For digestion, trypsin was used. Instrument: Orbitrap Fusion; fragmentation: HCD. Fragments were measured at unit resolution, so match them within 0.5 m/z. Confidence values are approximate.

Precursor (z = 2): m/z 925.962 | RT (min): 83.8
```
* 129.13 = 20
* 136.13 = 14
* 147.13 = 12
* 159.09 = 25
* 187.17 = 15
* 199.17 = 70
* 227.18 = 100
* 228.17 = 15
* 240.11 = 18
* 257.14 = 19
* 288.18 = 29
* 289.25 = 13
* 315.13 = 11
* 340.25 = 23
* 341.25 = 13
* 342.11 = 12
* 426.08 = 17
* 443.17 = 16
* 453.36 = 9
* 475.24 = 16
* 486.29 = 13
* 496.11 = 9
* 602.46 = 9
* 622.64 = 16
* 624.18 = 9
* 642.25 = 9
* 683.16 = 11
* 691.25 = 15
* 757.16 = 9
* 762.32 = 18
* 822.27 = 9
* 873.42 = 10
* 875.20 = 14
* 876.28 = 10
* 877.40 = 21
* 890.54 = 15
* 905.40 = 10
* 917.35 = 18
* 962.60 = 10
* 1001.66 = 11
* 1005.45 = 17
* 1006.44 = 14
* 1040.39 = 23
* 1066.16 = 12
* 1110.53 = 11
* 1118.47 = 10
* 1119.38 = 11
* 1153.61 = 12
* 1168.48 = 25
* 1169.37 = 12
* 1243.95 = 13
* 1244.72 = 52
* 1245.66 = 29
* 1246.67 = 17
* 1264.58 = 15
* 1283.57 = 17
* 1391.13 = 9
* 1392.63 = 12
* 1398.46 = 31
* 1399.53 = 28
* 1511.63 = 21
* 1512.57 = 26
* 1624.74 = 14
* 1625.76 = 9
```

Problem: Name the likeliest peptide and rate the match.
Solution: LIILDDYDQASEWAAK
Posterior probability: 0.99

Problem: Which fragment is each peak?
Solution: y1-H2O 129.13, Imm-Y 136.13, y1 147.13, Imm-W 159.09, a2 199.17, b2 227.18, b3 340.25, b4 453.36, y4 475.24, y11++ 642.25, y6 691.25, y7 762.32, y8-NH3 873.42, y8 890.54, y9 1005.45, y10 1168.48, y10 iso1 1169.37, y11 1283.57, y12 1398.46, y12 iso1 1399.53, y13 1511.63, y14 1624.74, y14 iso1 1625.76

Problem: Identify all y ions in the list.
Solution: y1, y4, y6, y7, y8, y9, y10, y11, y12, y13 and y14.

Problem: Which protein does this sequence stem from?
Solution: Glucosamine-6-phosphate isomerase (gnpda1.S, A0A1L8GVA6), residues 3 to 18 (shared; other genes: 1).

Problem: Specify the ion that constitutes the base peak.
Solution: m/z 227.18 corresponds to b2, i.e. the first 2 residues (LI), charge 1+.